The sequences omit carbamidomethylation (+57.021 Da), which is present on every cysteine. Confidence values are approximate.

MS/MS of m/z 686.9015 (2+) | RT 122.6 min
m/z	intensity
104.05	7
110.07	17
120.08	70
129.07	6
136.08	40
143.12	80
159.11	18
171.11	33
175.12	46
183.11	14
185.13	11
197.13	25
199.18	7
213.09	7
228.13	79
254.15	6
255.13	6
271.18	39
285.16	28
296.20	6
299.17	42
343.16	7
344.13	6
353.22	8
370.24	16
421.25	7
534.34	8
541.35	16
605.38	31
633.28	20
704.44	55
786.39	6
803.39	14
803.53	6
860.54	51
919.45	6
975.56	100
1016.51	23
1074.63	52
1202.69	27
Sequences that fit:
1. GIGAVDGVVALFVR (confidence 99%)
Calculated monoisotopic mass: 1371.7874 Da
Cleavages seen: 10 of 13
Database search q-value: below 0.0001
From protein: YjbQ family protein (Pden_4069, A1B9E1)
Residues: 28-41
Protein's organism: Paracoccus denitrificans
Residues whose order the peaks leave open: G1-I2, G7-V8, F12-V13
Assignments: F immonium at 120.08 | int. GA at 129.07 | a2 at 143.12 | b2 at 171.11 | y1 at 175.12 | int. AL at 185.13 | b3 at 228.13 | a4 at 271.18 | b4 at 299.17 | int. GAVD at 343.16 | y3 at 421.25 | y4 at 534.34 | y5 at 605.38 | y6 at 704.44 | y8 at 860.54 | y9 at 975.56 | y10 at 1074.63 | y12 at 1202.69

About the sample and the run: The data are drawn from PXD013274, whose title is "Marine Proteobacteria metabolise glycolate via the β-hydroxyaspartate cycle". The sample analysed here came from Paracoccus denitrificans PD1222. Experimental condition: strain: PD1222; material: cells; time: mid-exponential phase; extract: SDS lysate, tryptic peptides (SP3). Protein cleavage by trypsin. Acquisition was done on Q Exactive.